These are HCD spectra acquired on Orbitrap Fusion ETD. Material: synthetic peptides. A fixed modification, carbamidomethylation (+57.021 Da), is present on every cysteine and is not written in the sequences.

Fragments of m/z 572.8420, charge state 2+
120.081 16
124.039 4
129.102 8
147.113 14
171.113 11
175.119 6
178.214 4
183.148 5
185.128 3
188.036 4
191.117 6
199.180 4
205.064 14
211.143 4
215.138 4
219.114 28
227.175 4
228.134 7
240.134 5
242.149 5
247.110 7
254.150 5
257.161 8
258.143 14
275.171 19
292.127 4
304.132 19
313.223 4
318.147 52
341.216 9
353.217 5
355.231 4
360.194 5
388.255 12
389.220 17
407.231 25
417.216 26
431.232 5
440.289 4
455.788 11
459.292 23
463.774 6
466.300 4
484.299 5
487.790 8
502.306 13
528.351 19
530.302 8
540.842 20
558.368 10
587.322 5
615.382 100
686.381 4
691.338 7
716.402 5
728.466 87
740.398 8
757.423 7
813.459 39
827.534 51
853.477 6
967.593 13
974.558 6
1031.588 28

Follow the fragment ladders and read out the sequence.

The 2+ precursor at m/z 572.8420 corresponds to a neutral mass of 1143.669 Da.

With water plus a proton (19.018) as the starting point, the y ladder from the C-terminus reads:
y1 147.113: +128.095 = K
y2 275.171: +128.058 = Q
y3 388.255: +113.084 = L/I
y4 459.292: +71.037 = A
y? 615.382: +156.090 = perhaps R, or G + V (order unknown)
y? 728.466: +113.084 = L/I
y? 827.534: +99.068 = V
y? 1031.588: +204.054 = perhaps G + M(+15.99) (order unknown)
End of the y ladder to MH+: 113.09 = L/I

b ions read from the N-terminal end; the starting point is a proton (1.007):
b2 171.113: +170.106 = perhaps A + V, or G + L/I (order unknown)
b3 318.147: +147.034 = M(+15.99)
b4 417.216: +99.069 = V
b5 530.302: +113.086 = L/I
b6 587.322: +57.020 = G
b8 757.423: +170.101 = perhaps A + V, or G + L/I (order unknown)
Difference between MH+ less water and the last b ion: 369.24 = an unread stretch

Given the precursor mass, the b ion at 171.113 and the y ion at 1031.588 break bonds that are 57.02 apart: G
Given the precursor mass, the b ion at 587.322 and the y ion at 459.292 break bonds that are 99.07 apart: V

The match is the peptide IGM[Oxidation]VLGVAIQK. Its calculated mass is 1143.669 Da. These steps cannot tell L from I.

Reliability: 0.99
Annotated peaks: y_1-H2O 129.102; y_1 147.113; b_2 171.113; int(AI) 185.128; int(GM[Oxidation]) 205.064; int(M[Oxidation]V-CO) 219.114; int(GVA) 228.134; int(IQ) 242.149; int(M[Oxidation]V) 247.110; b_3-CH4SO 254.150; y_2-H2O 257.161; y_2-NH3 258.143; y_2 275.171; int(GM[Oxidation]V) 304.132; b_3 318.147; int(LGVA) 341.216; b_4-CH4SO 353.217; int(M[Oxidation]VL) 360.194; y_3 388.255; a_4 389.220; b_4 417.216; y_9-CH4SO++ 455.788; y_4 459.292; b_5-CH4SO 466.300; y_9++ 487.790; a_5 502.306; b_5 530.302; precursor-CH4SO++ 540.842; b_6 587.322; y_6 615.382; y_7 728.466; b_8 757.423; y_8 827.534; y_10-CH4SO 967.593; y_10 1031.588